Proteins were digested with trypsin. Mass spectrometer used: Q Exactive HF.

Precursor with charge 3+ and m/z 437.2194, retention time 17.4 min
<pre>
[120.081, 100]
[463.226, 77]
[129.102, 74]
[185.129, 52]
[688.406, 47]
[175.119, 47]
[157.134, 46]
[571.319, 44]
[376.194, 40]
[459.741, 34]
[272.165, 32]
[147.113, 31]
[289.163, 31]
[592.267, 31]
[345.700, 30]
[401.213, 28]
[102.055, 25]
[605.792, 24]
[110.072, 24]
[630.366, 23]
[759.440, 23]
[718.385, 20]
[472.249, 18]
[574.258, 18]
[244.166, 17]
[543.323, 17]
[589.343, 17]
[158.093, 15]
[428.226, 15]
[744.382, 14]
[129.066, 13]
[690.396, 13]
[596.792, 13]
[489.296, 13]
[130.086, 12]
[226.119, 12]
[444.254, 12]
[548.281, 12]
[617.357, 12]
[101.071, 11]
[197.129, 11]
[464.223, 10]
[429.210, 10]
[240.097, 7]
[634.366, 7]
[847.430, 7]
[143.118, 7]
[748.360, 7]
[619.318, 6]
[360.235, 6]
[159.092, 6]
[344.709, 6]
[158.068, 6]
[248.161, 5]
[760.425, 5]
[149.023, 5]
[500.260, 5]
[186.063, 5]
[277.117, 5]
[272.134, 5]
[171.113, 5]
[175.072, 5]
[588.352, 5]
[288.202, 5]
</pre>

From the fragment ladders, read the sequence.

A precursor at m/z 437.2194 with charge 3+ means a neutral mass of 1308.636 Da.

y ladder (C-terminus first), start = water + proton (19.018):
y1 175.119: +156.101 = R
y 289.163: +114.044 = perhaps N, or G + G
y 376.194: +87.031 = S
y 463.226: +87.032 = S
y 592.267: +129.041 = E
From the final y ion to the whole peptide (MH+): 717.38 = a gap, left open

b ladder (N-terminus first), start = proton (1.007):
b 472.249: +471.242 = a gap, left open
b 571.319: +99.070 = V
b 718.385: +147.066 = F
b 847.430: +129.045 = E

Sequence with mass gaps: [471.242]VFESS[114.044]R.

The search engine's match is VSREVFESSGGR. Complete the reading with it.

- VSRE: calculated 471.244, observed 471.242
- GG: calculated 114.043, observed 114.044
Whole peptide: calculated 1308.642 Da, measured 1308.636.

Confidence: very high
Labelled peaks:
Imm-F: 120.081
y(5): 463.226
y(1): 175.119
b(5): 571.319
y(4): 376.194
y(3): 289.163
y(6): 592.267
Imm-E: 102.055
y(11)++: 605.792
b(6): 718.385
b(4): 472.249
y(6)-H2O: 574.258
a(5): 543.323
y(1)-NH3: 158.093
a(6): 690.396
y(11)-H2O++: 596.792
a(4): 444.254
b(7): 847.430
y(3)-NH3: 272.134